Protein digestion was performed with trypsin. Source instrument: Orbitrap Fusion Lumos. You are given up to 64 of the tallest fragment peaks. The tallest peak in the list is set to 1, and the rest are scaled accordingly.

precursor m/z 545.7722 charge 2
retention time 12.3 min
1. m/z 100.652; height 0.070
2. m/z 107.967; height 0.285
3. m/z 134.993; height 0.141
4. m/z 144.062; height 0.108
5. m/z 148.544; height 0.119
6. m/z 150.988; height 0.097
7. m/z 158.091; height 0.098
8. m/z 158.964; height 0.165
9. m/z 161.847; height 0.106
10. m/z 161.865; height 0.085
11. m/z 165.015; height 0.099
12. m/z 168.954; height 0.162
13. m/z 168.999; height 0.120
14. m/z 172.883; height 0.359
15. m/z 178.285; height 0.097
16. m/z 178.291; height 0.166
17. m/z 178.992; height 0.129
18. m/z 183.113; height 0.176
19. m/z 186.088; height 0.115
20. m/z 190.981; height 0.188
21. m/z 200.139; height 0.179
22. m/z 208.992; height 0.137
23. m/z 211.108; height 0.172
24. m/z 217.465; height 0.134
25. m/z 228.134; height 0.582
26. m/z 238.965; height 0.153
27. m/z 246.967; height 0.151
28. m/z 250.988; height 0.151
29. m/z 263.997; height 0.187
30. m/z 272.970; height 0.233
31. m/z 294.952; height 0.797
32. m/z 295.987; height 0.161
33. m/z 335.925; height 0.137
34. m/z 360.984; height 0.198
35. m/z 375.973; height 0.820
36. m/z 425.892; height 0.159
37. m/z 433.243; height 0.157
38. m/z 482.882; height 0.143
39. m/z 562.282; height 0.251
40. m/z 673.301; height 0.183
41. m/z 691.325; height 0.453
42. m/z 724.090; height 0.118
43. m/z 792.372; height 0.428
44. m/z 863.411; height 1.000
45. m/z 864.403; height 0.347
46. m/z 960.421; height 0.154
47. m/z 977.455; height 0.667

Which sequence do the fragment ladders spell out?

Precursor m/z 545.7722, charge 2+, neutral mass 1089.530 Da.

y series (read from the C-terminus; start 19.018, water plus a proton):
y? 433.243: +414.225 = an unresolved gap
y? 562.282: +129.039 = E
y? 691.325: +129.043 = E
y? 792.372: +101.047 = T
y? 863.411: +71.039 = A
y? 977.455: +114.044 = N
What remains between the final y ion and the whole peptide (MH+)? 113.08 = L/I

From these steps alone: LNATEE{414.225}. Mass does not tell L from I, so L stands for either.

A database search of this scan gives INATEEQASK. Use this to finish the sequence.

414.225: QASK, 414.223 by calculation
Peptide mass: 1089.530 Da (calculated).

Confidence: 0.99
Fragment ions: 200.139 -> a2, 211.108 -> b2-NH3, 228.134 -> b2, 433.243 -> y4, 562.282 -> y5, 691.325 -> y6, 792.372 -> y7, 863.411 -> y8, 960.421 -> y9-NH3, 977.455 -> y9